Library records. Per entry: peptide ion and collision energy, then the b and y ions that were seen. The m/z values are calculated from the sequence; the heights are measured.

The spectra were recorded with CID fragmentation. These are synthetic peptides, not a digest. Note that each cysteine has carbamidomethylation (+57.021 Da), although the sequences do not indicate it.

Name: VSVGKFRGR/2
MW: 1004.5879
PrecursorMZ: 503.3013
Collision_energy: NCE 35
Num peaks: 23
175.119 35 y1
187.108 21 b2
232.140 25 y2
236.150 2 b5++
268.159 18 y4++
286.176 8 b3
309.684 2 b6++
332.206 15 y5++
343.198 12 b4
360.717 44 y6++
388.242 22 y3
410.251 99 y7++
416.245 49 b8++
453.767 100 y8++
471.293 46 b5
535.310 25 y4
618.361 8 b6
663.405 16 y5
720.426 26 y6
774.462 16 b7
819.495 9 y7
831.484 31 b8
906.527 1 y8

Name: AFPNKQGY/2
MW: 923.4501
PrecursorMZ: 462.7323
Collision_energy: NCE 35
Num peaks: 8
182.081 4 y1
219.113 8 b2
353.680 100 y6++
372.195 8 b7++
427.214 2 y7++
609.299 1 y5
706.352 26 y6
743.383 3 b7

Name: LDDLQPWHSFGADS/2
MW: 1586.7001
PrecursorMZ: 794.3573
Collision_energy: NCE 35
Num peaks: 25
344.145 9 b3
349.135 3 y4
457.229 8 b4
566.246 2 y10++
583.236 2 y6
585.288 29 b5
620.293 2 b10++
622.788 2 y11++
648.804 2 b11++
680.302 5 y12++
682.341 2 b6
684.323 16 b12++
720.295 10 y7
737.815 12 y13++
741.836 25 b13++
868.420 5 b7
1003.427 100 y9
1005.479 6 b8
1092.511 2 b9
1131.485 4 y10
1239.579 8 b10
1244.569 2 y11
1296.601 1 b11
1359.596 1 y12
1367.638 2 b12

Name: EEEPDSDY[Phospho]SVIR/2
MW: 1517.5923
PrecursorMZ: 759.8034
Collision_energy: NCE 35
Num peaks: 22
288.203 19 y2
387.271 7 y3
388.135 19 b3
416.684 7 y6++
460.200 4 y7++
474.303 19 y4
517.713 11 y8++
600.215 4 b5
630.761 56 y10++
687.247 19 b6
695.282 44 y11++
717.333 37 y5
802.274 4 b7
832.360 22 y6
919.392 41 y7
1034.419 7 y8
1045.303 4 b8
1131.472 100 y9
1132.335 33 b9
1260.514 4 y10
1344.488 7 b11
1389.557 7 y11

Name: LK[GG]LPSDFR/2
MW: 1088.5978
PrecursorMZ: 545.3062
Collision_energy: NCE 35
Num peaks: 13
175.119 2 y1
311.153 2 y5++
322.187 83 y2
356.229 34 b2
384.716 11 b6++
437.214 2 y3
469.313 59 b3
488.764 13 y7++
524.246 3 y4
621.299 90 y5
734.383 100 y6
768.425 48 b6
915.493 1 b7

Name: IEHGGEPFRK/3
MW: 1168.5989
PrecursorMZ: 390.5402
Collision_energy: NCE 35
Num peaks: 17
243.134 17 b2
274.171 65 y4++
303.214 3 y2
312.143 8 b6++
360.669 3 b7++
367.203 2 y6++
380.193 11 b3
395.714 2 y7++
437.214 2 b4
450.282 6 y3
464.243 100 y8++
494.236 2 b5
512.254 4 b9++
528.765 34 y9++
547.335 17 y4
623.278 19 b6
790.421 1 y7

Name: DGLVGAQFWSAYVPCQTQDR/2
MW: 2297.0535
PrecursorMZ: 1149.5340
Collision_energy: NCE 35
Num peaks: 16
788.394 2 b8
904.394 100 y7
957.434 2 y16++
974.473 4 b9
1003.463 15 y8
1006.968 1 y17++
1061.505 3 b10
1092.021 1 y19++
1132.542 5 b11
1166.526 8 y9
1237.563 5 y10
1295.605 9 b12
1324.595 8 y11
1394.674 38 b13
1510.674 4 y12
1657.743 3 y13